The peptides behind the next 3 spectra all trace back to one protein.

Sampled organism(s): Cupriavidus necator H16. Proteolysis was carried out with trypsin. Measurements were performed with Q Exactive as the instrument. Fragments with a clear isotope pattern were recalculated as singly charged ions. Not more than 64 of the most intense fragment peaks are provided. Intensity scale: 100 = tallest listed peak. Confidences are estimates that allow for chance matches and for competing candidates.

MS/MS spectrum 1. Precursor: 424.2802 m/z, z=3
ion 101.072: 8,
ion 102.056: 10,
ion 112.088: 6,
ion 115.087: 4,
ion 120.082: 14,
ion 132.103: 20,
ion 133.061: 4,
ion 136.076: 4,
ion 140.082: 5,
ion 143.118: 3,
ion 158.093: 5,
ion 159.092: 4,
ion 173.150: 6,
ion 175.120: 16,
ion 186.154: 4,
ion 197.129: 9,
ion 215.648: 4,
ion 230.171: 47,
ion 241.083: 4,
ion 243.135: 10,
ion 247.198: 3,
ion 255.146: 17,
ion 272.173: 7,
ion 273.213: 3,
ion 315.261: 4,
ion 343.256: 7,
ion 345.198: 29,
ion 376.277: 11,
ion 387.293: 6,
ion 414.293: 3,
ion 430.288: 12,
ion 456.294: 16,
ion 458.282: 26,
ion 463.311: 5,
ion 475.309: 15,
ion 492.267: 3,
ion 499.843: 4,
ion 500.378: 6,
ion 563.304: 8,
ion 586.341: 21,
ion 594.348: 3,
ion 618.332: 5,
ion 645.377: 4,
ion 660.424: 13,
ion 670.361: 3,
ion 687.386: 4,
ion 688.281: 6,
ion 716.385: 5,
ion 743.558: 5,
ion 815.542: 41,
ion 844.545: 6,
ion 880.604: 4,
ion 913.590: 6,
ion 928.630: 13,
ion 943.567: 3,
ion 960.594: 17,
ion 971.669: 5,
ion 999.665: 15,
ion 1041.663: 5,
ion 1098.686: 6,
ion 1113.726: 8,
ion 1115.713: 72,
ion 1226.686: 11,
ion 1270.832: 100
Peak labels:
ion	m/z
parent	1270.832
tag ion	230.171
b3	815.542
y2-NH3	255.146
y1	175.120
y4	456.294
b5	999.665
b4	928.630
y2	272.173
b1	343.256
immonium R-NH3	112.088
y1-NH3	158.093
a5	971.669
a1	315.261
Suggested sequence: (+229.16)-LK(+229.16)DLAPR
Probability correct: 0.98

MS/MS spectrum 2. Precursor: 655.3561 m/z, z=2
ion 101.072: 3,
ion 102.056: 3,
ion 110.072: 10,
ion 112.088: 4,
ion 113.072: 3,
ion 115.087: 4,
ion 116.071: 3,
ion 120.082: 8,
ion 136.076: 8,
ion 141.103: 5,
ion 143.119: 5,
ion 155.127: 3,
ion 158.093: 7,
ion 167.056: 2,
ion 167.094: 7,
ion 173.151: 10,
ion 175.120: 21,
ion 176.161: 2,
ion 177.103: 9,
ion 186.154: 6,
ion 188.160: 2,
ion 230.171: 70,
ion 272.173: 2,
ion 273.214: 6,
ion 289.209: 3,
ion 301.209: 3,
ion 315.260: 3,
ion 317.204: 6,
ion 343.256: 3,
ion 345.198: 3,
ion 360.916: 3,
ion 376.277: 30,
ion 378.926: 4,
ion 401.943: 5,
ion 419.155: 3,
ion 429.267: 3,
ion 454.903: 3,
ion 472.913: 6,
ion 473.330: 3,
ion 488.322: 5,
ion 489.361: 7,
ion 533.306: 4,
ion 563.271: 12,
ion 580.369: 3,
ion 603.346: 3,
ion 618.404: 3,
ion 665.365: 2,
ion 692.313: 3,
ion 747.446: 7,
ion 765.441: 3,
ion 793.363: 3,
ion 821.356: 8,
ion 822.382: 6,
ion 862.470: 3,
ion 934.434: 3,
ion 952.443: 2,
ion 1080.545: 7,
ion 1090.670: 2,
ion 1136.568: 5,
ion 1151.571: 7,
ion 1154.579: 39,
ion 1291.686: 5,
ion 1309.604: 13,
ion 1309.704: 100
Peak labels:
ion	m/z
parent	1309.704
tag ion	230.171
y1	376.277
b3	563.271
b5	821.356
y2	489.361
y4	747.446
b1	317.204
a5	793.363
y3	618.404
b4	692.313
a1	289.209
y5	862.470
immonium E	102.056
b6	934.434
Suggested sequence: (+229.16)-SMDQ(+0.98)EIK(+229.16)
Probability correct: 0.99

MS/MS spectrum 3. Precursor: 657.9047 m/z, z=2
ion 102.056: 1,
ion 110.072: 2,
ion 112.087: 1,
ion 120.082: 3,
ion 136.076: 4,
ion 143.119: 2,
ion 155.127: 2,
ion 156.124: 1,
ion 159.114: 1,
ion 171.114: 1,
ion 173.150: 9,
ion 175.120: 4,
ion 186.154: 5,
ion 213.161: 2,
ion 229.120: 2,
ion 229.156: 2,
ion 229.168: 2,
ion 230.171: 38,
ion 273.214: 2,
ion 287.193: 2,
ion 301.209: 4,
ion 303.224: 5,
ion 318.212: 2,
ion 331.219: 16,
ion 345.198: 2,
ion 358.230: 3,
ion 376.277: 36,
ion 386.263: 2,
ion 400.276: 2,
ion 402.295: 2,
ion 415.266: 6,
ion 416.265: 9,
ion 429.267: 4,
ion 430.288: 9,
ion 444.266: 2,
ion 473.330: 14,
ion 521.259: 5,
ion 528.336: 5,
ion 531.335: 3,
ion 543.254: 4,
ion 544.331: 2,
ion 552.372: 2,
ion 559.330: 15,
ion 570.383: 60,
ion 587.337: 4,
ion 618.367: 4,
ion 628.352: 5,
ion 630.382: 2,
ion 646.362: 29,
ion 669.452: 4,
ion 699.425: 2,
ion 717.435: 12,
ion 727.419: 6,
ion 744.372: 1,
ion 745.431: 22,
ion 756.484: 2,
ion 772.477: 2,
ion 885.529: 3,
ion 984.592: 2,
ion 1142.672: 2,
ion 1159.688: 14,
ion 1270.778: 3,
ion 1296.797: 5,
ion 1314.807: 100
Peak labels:
ion	m/z
parent	1314.807
y3	570.383
tag ion	230.171
y1	376.277
b4	646.362
b5	745.431
b1	331.219
b3	559.330
y2	473.330
a5	717.435
b2	430.288
b5-H2O	727.419
b4-H2O	628.352
a1	303.224
a4	618.367
y4	669.452
y6	885.529
a3	531.335
y5	756.484
a2	402.295
y7	984.592
y3-H2O	552.372
internal-VE	229.120
immonium E	102.056
Suggested sequence: (+229.16)-TVESVPPK(+229.16)
Probability correct: 0.99

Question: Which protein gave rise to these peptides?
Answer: Succinate dehydrogenase flavoprotein subunit (sdhA, Q0K8F9).

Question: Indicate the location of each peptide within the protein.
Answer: LKDLAPR (285-291), SMDQEIK (297-303), TVESVPPK (581-588).

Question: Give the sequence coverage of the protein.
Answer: The sequence coverage is 22 of 592 residues, equal to 4%.